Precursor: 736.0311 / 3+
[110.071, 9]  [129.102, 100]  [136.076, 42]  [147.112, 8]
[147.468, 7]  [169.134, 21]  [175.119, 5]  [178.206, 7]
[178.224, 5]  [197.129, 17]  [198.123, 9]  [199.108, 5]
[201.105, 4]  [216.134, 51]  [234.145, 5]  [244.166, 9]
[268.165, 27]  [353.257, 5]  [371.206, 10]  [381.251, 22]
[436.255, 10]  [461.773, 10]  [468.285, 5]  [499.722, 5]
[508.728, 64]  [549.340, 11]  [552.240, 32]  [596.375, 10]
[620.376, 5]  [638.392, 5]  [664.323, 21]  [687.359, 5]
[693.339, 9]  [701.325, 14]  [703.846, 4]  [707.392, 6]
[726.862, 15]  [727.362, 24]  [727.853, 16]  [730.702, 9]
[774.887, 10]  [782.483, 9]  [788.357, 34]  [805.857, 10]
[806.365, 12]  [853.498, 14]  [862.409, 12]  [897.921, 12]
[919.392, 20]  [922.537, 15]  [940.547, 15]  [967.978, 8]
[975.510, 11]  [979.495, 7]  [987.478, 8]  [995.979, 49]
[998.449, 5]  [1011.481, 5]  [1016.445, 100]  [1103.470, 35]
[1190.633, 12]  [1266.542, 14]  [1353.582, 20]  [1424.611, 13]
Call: SKPVAISVASYSPMSSQDHSK
Conf.: 0.99
Other possibilities: -
Modified residues: none
Precursor error: -1.0 ppm
Explained intensity: 80%
Backbone bonds with an ion: 15 of 20
Marked peaks: 129.10 (y1-H2O), 1016.45 (y9), 508.73 (y9++), 216.13 (b2), 995.98 (y19++), 136.08 (Imm-Y), 1103.47 (y10), 788.36 (y7), 552.24 (y10++), 268.17 (int(PVA)), 381.25 (int(PVAI)), 169.13 (int(PV-CO)), 664.32 (y19+++), 1353.58 (y12), 919.39 (y8), 197.13 (int(PV)), 922.54 (b10-H2O), 940.55 (b10), 701.33 (y6), 1266.54 (y11), 1424.61 (y13), 897.92 (y17++), 1190.63 (b12), 862.41 (y16++), 806.37 (y15++ M+1), 371.21 (y3), 461.77 (b10-H2O++), 805.86 (y15++), 596.38 (b6), 782.48 (b8), 110.07 (Imm-H), 198.12 (b2-H2O), 147.11 (y1), 987.48 (y19-NH3++), 234.15 (y2), 199.11 (b2-NH3), 998.45 (y9-H2O), 499.72 (y9-H2O++), 468.29 (int(PVAIS))

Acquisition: Sample details: run type: standard; material: synthetic tryptic peptide pool. How were the spectra acquired? On Orbitrap Fusion ETD, using HCD. No biological sample was used; the peptides were synthesised.